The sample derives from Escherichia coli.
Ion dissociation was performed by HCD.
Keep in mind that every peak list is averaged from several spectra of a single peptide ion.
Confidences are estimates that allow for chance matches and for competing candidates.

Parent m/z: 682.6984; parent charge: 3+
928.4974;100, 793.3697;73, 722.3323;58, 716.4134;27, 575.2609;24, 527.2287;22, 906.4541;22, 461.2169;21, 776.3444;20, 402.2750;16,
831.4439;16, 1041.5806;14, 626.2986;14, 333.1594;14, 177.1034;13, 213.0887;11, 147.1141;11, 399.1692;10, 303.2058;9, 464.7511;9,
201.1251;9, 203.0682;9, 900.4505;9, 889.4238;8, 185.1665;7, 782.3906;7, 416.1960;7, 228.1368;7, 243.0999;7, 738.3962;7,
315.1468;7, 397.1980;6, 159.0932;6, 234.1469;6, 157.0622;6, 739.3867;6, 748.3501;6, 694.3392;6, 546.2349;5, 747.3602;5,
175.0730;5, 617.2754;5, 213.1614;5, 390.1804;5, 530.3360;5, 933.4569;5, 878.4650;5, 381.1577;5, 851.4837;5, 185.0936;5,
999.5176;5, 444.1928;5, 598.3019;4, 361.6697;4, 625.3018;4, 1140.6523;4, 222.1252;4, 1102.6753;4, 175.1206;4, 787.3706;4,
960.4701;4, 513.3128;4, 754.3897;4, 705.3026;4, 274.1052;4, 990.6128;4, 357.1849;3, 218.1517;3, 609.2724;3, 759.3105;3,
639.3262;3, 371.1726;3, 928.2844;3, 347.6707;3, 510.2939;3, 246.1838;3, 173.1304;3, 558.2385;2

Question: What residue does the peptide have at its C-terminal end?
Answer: Lysine, K.

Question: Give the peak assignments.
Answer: 147.1141 is y1 +K | 246.1838 is y2 +V | 303.2058 is y3 +G | 402.2750 is y4 +V | 530.3360 is y5 +Q | 716.4134 is y6 +W | 831.4439 is y7 +D | 928.4974 is y8 +P | 464.7511 is y8^2+ | 1041.5806 is y9 +L | 1140.6523 is y10 +V | 333.1594 is b2 +(cam)-FQ | 461.2169 is b3 +Q | 575.2609 is b4 +N | 722.3323 is b5 +F | 793.3697 is b6 +A | 906.4541 is b7 +L | 513.3128 is y5-17 | 315.1468 is b2-18 | 444.1928 is b3-17 | 558.2385 is b4-17 | 705.3026 is b5-17 | 776.3444 is b6-17 | 889.4238 is b7-17 | 177.1034 is a1 | 694.3392 is a5 | 878.4650 is a7 | 185.0936 is int PD-28 | 185.1665 is int LV-28 | 213.0887 is int PD | 213.1614 is int LV | 228.1368 is int QV | 371.1726 is int QQN | 390.1804 is int QNF | 399.1692 is int PDW | 527.2287 is int PDWQ | 626.2986 is int PDWQV | 159.0932 is imm(W)

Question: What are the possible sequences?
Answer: (cam)-FQQNFALVLPDWQVGVK, 99%

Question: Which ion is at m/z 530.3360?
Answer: m/z 530.3360 corresponds to y5, i.e. the last 5 residues (QVGVK), charge 1+.